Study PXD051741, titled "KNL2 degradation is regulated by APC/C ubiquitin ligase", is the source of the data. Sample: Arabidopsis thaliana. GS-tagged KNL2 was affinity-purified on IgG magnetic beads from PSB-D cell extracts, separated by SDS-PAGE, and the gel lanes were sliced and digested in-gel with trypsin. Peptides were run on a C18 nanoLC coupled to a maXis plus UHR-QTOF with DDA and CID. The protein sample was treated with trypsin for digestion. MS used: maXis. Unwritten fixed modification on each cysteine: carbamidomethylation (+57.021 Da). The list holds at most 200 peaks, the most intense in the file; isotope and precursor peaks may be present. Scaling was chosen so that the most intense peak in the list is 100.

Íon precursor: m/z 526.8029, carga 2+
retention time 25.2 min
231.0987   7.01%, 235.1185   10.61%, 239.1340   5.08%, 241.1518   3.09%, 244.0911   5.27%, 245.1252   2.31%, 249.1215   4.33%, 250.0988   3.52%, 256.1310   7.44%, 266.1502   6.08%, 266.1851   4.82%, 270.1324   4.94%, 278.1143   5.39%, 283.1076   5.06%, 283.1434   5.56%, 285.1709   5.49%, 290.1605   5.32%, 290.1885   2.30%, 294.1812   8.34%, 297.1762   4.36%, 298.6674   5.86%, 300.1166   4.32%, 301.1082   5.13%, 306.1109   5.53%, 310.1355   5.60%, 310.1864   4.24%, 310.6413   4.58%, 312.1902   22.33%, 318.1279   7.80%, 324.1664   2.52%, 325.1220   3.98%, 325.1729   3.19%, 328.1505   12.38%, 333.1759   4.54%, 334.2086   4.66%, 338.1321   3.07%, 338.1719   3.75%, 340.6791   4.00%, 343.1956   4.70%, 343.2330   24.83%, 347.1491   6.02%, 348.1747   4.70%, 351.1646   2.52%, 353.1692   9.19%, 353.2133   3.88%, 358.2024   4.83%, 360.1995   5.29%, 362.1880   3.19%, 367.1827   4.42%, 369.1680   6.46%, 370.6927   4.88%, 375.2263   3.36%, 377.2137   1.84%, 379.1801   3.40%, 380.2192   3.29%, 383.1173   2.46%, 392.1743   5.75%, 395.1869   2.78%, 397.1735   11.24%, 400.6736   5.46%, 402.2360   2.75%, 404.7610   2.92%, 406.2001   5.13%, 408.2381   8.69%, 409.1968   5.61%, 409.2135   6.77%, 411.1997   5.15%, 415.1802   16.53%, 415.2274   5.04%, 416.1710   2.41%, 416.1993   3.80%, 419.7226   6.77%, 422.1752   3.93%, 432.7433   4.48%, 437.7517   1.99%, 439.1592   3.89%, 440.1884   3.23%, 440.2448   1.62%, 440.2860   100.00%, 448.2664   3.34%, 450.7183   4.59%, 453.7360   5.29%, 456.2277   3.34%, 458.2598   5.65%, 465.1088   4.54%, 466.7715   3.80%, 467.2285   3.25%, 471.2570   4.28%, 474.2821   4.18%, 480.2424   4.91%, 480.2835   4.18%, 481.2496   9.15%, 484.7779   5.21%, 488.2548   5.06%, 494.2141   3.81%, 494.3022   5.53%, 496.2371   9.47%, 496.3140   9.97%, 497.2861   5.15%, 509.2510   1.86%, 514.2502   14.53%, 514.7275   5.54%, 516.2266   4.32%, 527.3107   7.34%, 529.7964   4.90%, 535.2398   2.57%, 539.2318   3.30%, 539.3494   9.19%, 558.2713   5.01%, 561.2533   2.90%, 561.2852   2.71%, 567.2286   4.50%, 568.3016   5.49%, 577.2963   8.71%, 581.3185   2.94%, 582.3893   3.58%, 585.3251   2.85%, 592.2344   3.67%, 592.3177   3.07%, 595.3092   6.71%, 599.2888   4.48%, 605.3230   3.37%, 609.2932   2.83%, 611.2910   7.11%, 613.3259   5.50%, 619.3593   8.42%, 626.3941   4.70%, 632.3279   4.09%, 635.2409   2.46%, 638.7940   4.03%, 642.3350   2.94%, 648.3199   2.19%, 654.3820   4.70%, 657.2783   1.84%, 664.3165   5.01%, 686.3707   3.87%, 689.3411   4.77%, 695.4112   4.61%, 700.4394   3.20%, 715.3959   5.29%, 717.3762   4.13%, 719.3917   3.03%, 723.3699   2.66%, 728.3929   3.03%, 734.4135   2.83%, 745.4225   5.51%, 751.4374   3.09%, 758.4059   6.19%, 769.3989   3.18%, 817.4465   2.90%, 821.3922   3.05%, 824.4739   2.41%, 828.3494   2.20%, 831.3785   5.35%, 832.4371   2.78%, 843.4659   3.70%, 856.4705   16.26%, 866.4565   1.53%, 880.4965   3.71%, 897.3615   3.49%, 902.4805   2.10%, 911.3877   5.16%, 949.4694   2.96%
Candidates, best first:
- VPTESVPPVK, probability 98%
Mods: none; Monoisotopic mass: 1051.5914 Da; Cleavages seen: 5 of 9
Peak annotations:
294.1812  internal VPP
300.1166  internal TES-H2O
318.1279  internal TES
328.1505  internal PTE
343.2330  y3
409.2135  b4-H2O
415.1802  internal PTES
440.2860  y4
496.2371  b5-H2O
514.2502  b5
539.3494  y5
585.3251  a6
595.3092  b6-H2O
613.3259  b6
626.3941  y6
856.4705  y8